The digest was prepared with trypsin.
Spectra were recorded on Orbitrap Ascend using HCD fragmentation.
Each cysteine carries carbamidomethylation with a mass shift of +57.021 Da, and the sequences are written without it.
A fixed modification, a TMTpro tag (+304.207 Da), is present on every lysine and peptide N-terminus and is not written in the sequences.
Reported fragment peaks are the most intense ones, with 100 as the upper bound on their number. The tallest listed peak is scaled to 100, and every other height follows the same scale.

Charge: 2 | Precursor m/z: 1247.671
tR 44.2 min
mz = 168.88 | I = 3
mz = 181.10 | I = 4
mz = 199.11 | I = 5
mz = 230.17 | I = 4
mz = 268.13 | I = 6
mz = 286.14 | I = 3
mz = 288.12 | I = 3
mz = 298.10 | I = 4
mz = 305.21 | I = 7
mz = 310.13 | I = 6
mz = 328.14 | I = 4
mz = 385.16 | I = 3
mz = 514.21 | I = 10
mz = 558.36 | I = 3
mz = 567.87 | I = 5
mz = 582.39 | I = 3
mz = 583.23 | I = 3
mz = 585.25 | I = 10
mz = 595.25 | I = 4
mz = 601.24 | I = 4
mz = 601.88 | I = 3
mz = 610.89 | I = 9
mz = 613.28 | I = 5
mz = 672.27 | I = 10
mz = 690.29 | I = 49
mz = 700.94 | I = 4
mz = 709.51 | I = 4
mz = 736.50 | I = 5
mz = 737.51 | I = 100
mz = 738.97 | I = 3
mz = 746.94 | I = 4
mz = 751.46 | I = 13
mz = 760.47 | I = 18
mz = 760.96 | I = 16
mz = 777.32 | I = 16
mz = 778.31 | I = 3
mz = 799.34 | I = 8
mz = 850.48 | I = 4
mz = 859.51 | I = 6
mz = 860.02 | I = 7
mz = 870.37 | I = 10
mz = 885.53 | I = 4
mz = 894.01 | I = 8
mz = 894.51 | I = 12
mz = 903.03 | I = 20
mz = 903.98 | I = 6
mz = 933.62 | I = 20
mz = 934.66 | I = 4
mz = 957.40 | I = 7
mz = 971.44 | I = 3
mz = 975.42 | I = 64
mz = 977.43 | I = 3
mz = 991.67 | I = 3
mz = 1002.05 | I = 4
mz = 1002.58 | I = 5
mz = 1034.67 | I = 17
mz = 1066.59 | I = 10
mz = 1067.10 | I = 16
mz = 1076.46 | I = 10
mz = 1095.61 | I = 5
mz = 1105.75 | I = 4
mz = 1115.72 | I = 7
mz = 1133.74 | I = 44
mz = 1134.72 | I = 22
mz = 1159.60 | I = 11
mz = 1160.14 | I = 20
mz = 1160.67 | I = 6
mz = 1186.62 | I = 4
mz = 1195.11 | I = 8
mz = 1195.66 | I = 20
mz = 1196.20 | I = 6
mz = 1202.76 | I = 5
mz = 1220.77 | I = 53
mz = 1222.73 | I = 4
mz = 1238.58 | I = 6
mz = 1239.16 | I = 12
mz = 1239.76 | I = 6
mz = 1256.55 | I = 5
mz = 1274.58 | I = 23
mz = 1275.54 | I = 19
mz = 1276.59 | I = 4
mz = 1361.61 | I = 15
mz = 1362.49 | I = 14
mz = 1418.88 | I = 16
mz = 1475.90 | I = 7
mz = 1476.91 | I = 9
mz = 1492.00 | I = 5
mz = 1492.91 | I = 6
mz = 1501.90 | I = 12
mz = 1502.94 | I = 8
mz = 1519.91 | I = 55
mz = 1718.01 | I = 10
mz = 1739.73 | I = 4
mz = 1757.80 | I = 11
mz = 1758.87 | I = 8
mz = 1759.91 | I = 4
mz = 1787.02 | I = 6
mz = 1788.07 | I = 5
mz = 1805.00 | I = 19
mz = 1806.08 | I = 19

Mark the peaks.
internal PT-H2O at 181.10, internal PT at 199.11, internal SPT-H2O at 268.13, internal SPT at 286.14, y3-H2O at 288.12, whole tag at 305.21, internal PTEGE at 514.21, y7-H2O at 672.27, y7 at 690.29, a1 at 709.51, b1 at 737.51, b9-H2O++ at 751.46, b9++ at 760.47, y8 at 777.32, b11++ at 859.51, b12-H2O++ at 894.01, b12-NH3++ at 894.51, b12++ at 903.03, b3 at 933.62, y10-H2O at 957.40, y10 at 975.42, b4 at 1034.67, b15++ at 1066.59, y11 at 1076.46, a5 at 1105.75, b5-H2O at 1115.72, b5 at 1133.74, b18-NH3++ at 1186.62, b6-H2O at 1202.76, b6 at 1220.77, precursor-NH3++ at 1239.16, y13-H2O at 1256.55, y13 at 1274.58, y14 at 1361.61, b8 at 1418.88, b9-H2O at 1501.90, b9 at 1519.91, b11 at 1718.01, y18 at 1757.80, b12-H2O at 1787.02

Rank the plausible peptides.
KPVTVSPTTPTSPTEGEAS [confident, 99%]